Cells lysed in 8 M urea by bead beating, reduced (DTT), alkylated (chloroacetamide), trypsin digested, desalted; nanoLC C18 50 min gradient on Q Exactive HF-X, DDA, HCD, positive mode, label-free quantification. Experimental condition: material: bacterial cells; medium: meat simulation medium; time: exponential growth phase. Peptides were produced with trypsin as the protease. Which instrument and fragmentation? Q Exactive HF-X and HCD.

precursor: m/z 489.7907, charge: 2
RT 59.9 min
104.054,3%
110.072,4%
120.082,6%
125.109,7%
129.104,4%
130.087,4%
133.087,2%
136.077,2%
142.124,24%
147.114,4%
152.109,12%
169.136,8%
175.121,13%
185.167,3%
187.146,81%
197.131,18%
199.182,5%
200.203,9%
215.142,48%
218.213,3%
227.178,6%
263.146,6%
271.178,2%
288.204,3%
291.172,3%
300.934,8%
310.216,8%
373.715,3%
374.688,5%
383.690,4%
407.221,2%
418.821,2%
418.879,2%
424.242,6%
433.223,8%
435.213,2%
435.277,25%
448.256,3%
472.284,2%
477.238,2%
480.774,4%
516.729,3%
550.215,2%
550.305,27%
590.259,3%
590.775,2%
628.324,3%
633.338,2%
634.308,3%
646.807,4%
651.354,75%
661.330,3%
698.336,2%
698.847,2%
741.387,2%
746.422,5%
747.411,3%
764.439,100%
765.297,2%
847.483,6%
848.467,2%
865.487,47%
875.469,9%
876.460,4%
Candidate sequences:
1) LTLTDFLR (very strong, 99%)
PTMs: none; Molecular formula: C45H75N11O13; Backbone bonds with an ion: 7 of 7; Precursor neutral mass: 977.567 Da; Stretches of unproven order: none
Labelled peaks: imm. F at 120.082, y1 at 175.121, a2 at 187.146, b2-H2O at 197.131, b2 at 215.142, y2-NH3 at 271.178, y2 at 288.204, b3-H2O at 310.216, y6-H2O^2 at 373.715, y7-H2O^2 at 424.242, y3 at 435.277, internal LTDF at 477.238, y4 at 550.305, y5-H2O at 633.338, y5 at 651.354, y6-H2O at 746.422, y6-NH3 at 747.411, y6 at 764.439, y7-H2O at 847.483, y7-NH3 at 848.467, y7 at 865.487